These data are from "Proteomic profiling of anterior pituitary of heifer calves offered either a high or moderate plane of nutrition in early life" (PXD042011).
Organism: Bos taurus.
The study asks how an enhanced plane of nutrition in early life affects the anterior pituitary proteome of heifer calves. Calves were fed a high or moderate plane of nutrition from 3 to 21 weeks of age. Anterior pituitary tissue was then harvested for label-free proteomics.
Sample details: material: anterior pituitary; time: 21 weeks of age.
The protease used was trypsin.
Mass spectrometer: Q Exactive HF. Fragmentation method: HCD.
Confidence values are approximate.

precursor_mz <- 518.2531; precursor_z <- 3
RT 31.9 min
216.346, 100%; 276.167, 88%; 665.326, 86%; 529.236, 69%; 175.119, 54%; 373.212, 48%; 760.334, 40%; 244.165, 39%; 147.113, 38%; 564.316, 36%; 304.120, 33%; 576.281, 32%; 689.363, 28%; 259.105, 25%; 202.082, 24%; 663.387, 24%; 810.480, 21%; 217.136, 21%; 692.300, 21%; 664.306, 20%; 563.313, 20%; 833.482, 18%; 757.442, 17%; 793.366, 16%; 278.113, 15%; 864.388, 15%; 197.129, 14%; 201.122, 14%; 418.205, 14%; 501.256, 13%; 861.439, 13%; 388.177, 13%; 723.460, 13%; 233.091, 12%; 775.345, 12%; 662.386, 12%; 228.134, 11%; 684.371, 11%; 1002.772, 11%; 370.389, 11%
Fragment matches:
ion	m/z
y1	147.113
y2	244.165
y5	576.281
y6	689.363
y8	861.439
b4	529.236
b5	692.300
b7	864.388
b6-H2O	775.345
b6-H2O^2+	388.177
a5	664.306
Suggested sequence: RDEQYTALSNMPK
Chance of being right: 0.99
Monoisotopic mass: 1551.7351 Da
Mass error: +1.5 ppm
Share of listed intensity explained: 27%
Protein's organism: Bos taurus
Measured neutral mass: 1551.737 Da